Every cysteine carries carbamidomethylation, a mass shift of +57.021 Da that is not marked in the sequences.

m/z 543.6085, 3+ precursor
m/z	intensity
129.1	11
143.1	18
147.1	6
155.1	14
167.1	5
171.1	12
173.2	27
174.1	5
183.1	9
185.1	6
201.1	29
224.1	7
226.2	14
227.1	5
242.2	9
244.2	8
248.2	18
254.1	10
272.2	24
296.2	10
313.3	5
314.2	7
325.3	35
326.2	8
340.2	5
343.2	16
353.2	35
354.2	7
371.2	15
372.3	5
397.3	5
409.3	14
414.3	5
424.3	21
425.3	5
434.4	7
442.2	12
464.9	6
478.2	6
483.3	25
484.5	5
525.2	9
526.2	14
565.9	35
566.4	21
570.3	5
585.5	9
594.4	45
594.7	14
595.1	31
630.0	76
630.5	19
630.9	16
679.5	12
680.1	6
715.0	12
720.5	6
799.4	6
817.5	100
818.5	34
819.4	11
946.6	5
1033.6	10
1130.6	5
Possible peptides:
  EAAVAGPSEPGGKTETK [0.99]
PTMs: none; Monoisotopic mass: 1627.8053 Da; Cleavages seen: 12 of 16; Source protein: G patch domain-containing protein 8 (Gpatch8, A2A6A1); Location: 467-483; Precursor neutral mass: 1627.804 Da; Order not shown by the fragments: E1-A2, G11-K13, T14-E15
Fragment ions:
y1 +K	147.1
y2 +T	248.2
y4 +TE	478.2
y7 +GGK	720.5
y8 +P	817.5
y8^2	409.3
y9 +E	946.6
y10 +S	1033.6
y11 +P	1130.6
y11^2	565.9
y12^2 +G	594.4
y13^2 +A	630.0
y14^2 +V	679.5
y15^2 +A	715.0
b2 +EA	201.1
b3 +A	272.2
b4 +V	371.2
b5 +A	442.2
y1-18	129.1
y9-18^2	464.9
y12-18^2	585.5
b2-18	183.1
b3-18	254.1
b4-18	353.2
b5-18	424.3
a2	173.2
a3	244.2
a4	343.2
b4-18+i	354.2
b4+i	372.3
b5-18+i	425.3
y8+i	818.5

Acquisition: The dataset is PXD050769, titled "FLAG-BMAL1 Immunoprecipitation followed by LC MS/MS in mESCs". In terms of species, the sample is from Mus musculus. Recorded for this sample: strain: embryonic stem cells; material: nuclear extract; genotype: FLAG-BMAL1 expressing; treatment: anti-FLAG immunoprecipitation; extract: anti-FLAG pull-down, on-bead tryptic digest. The peptides come from proteins digested with trypsin. Instrument: LTQ Orbitrap (fragmentation by HCD). Fragment tolerance: 0.5 m/z.